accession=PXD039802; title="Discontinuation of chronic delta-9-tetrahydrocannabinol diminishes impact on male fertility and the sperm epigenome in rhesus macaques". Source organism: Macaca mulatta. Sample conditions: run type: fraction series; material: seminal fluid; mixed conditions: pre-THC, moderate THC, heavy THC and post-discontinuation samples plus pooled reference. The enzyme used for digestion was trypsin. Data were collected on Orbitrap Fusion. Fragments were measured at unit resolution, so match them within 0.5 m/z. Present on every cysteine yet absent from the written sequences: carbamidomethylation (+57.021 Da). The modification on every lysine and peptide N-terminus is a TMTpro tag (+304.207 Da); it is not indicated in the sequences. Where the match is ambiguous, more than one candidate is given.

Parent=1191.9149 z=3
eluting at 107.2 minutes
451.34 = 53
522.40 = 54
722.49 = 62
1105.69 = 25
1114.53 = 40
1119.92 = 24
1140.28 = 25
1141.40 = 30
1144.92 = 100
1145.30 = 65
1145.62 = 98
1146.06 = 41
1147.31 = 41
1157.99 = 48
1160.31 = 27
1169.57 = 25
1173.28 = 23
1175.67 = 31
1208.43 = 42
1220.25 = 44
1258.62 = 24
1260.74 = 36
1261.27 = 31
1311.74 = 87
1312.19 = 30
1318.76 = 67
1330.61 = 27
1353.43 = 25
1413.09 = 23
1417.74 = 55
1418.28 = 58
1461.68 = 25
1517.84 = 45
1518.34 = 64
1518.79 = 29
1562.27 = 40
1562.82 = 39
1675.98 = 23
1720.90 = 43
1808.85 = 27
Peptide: TCPDCPAPTSTDLSSDEVLEAATESLAK 60%; or something else 40%
Precursor neutral mass: 3572.723 Da
Identified fragments:
451.34 → y1
522.40 → y2
722.49 → y4
1119.92 → b18 2+
1311.74 → b22 2+
1318.76 → y23 2+
1353.43 → b23-H2O 2+
1417.74 → b24-H2O 2+
1517.84 → b26-H2O 2+
1562.27 → b27 2+
1720.90 → b13